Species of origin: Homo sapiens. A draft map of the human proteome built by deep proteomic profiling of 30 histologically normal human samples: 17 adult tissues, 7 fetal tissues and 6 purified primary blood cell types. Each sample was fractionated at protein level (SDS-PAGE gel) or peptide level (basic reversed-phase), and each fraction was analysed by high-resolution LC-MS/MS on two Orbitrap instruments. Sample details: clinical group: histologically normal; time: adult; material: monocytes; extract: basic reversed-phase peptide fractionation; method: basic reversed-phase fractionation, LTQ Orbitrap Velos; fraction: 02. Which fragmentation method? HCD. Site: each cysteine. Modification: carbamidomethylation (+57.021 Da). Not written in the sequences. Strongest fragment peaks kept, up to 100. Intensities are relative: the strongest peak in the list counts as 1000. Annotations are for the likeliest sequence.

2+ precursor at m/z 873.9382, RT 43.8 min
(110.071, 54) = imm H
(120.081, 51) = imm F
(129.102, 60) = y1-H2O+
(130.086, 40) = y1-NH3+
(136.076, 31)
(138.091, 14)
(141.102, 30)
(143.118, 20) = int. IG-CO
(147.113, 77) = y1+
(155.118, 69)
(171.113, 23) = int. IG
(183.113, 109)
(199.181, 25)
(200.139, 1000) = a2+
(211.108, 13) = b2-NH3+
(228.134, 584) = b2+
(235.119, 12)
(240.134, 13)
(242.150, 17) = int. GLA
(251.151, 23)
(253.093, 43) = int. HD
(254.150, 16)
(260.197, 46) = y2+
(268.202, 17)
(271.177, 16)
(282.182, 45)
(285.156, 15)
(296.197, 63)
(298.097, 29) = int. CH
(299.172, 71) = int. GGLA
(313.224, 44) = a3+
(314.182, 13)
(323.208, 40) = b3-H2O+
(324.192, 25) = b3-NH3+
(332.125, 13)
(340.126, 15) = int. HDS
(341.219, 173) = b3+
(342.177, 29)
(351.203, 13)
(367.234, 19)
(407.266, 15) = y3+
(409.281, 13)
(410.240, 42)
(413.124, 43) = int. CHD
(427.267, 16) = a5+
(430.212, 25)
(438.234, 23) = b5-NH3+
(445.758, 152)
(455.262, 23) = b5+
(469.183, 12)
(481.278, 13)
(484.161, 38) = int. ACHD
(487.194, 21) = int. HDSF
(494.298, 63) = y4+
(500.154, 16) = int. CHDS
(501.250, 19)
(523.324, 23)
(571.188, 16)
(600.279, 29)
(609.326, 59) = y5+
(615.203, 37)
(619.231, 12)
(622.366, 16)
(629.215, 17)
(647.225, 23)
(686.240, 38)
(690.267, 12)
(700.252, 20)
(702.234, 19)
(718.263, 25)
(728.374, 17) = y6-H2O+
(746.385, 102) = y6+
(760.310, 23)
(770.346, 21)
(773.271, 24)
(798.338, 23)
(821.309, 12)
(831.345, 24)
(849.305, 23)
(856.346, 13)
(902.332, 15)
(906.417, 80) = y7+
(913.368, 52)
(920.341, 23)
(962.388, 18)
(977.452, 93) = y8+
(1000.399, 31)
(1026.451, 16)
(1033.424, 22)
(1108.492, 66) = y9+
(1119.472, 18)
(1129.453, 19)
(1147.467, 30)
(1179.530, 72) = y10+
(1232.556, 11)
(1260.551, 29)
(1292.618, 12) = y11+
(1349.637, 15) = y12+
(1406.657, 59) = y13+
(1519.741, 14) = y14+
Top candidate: NLIGGLAMACHDSFLK - 99%
Monoisotopic mass: 1745.8593 Da | Share of listed intensity explained: 67% | Bonds covered: 14 of 15 | From protein: Protein S100-A11 (S100A11, P31949) | Measured neutral mass: 1745.862 Da